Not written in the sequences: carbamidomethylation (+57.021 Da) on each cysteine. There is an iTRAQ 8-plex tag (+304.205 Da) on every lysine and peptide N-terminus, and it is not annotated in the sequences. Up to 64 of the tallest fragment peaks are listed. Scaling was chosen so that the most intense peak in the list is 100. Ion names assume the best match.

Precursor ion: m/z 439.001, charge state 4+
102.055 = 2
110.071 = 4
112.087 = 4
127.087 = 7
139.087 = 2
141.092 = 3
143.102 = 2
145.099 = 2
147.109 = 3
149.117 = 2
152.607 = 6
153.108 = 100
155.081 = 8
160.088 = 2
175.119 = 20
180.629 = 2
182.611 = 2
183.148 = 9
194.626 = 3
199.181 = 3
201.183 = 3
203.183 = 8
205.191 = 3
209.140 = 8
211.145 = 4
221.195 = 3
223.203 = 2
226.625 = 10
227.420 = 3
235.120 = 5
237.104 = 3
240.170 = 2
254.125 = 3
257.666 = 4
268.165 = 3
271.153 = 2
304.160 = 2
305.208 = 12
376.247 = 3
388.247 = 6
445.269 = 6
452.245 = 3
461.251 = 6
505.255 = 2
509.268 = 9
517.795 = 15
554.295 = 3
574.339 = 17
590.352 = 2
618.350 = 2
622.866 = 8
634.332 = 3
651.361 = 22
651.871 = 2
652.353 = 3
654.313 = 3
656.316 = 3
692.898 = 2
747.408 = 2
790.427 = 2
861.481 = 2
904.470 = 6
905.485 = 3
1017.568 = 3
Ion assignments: y1 (175.119), y2 (304.160), y4 (554.295), y5 (651.361), y7 2+ (461.251), y8 2+ (517.795), y9 2+ (574.339), y10 2+ (622.866), b1 (452.245), b2 (509.268), y5-NH3 (634.332), y6-NH3 (790.427), y7-NH3 (904.470), y8-NH3 (1017.568), b2-CH4SO (445.269), internal GPL (268.165), imm. E (102.055), imm. H (110.071), imm. R-NH3 (112.087)
Call: M(+15.99)GPLINRPHLER, probability 99%
Modified residues: oxidation on M1
Molecular formula: C69[13C]7H129N24[15N]O20S
Theoretical neutral mass: 1751.9772 Da
Matched intensity: 34%
Cleavages seen: 9 of 11
From protein: 4-trimethylaminobutyraldehyde dehydrogenase (ALDH9A1, A0A8C2QRR7)
Location: 353-364

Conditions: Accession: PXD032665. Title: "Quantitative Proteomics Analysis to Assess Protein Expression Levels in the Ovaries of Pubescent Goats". Origin (species): Capra hircus. Proteolysis: trypsin. The peptides were measured on Q Exactive HF.